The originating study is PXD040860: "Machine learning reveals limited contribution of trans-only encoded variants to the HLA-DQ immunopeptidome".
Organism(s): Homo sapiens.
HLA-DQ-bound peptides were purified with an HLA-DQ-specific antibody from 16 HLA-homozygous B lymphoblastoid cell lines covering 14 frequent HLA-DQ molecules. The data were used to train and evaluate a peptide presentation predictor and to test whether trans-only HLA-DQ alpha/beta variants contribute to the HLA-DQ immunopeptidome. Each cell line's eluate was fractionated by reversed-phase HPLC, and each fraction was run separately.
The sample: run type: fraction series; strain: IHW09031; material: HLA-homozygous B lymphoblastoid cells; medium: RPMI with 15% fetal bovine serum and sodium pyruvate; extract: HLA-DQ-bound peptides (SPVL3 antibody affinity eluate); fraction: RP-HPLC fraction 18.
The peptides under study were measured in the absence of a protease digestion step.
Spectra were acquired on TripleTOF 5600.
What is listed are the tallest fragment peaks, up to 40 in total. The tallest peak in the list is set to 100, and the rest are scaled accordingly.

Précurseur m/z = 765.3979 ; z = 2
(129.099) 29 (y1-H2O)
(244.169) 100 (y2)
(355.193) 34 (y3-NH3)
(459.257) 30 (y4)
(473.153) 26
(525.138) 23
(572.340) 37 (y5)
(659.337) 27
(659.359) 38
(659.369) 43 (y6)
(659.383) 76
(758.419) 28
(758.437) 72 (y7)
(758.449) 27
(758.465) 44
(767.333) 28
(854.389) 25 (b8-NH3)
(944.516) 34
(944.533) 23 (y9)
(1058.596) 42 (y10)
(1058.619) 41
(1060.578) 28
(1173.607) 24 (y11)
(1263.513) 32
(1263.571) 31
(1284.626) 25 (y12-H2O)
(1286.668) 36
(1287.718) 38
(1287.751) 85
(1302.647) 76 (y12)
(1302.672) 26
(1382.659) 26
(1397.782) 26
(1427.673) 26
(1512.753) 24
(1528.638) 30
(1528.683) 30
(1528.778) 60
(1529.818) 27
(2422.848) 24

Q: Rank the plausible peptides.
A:
1. INEDNSVVSLSQPK [99%]

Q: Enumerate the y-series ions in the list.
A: y2, y4, y5, y6, y7, y9, y10, y11 and y12.

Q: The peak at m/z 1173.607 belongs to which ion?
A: The peak at m/z 1173.607 belongs to y11, i.e. the last 11 residues (DNSVVSLSQPK), charge 1+.

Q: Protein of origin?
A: Transitional endoplasmic reticulum ATPase (VCP, P55072), residues 32 to 45.